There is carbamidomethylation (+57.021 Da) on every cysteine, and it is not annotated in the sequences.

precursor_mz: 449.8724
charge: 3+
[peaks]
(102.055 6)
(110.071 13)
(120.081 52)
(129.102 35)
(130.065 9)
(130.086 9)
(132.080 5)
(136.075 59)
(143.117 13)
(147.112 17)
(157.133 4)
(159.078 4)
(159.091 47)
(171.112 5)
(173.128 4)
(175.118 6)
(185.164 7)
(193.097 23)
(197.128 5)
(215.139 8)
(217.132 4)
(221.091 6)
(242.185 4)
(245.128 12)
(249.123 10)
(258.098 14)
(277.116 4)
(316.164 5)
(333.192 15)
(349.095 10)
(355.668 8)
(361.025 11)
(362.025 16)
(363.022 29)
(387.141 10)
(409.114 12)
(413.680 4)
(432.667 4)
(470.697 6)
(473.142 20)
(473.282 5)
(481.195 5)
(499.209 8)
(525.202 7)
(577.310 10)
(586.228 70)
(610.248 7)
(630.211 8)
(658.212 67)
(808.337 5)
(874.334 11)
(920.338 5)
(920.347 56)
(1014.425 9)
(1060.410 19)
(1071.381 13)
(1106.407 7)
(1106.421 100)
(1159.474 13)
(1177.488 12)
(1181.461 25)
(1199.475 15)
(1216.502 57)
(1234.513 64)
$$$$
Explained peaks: {"y(1)": 147.11, "y(2)": 333.19, "y(4)": 577.31, "y(8)": 1014.43, "y(9)": 1177.49, "y(10)": 1234.51, "b(2)": 171.11, "b(6)": 658.21, "y(1)-H2O": 129.10, "y(1)-NH3": 130.09, "y(6)-NH3 2+": 413.68, "y(7)-NH3 2+": 470.70, "y(8)-NH3 2+": 499.21, "y(9)-H2O": 1159.47, "y(10)-H2O": 1216.50, "b(3)-H2O": 316.16, "a(2)": 143.12, "int. GY-CO": 193.10, "int. PF-CO": 217.13, "int. GY": 221.09, "int. PF": 245.13, "imm(F)": 120.08, "imm(Y)": 136.08, "imm(W)": 159.09}
Candidate sequences:
1) LGYGNDLPFWK with a calcium ion in place of two protons (+37.947 Da) (unlocalised) [very likely, 90%]

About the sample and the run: The protein sample was treated with trypsin for digestion. The data come from Q Exactive. Charge deconvolution was applied to those fragments whose charge was readable.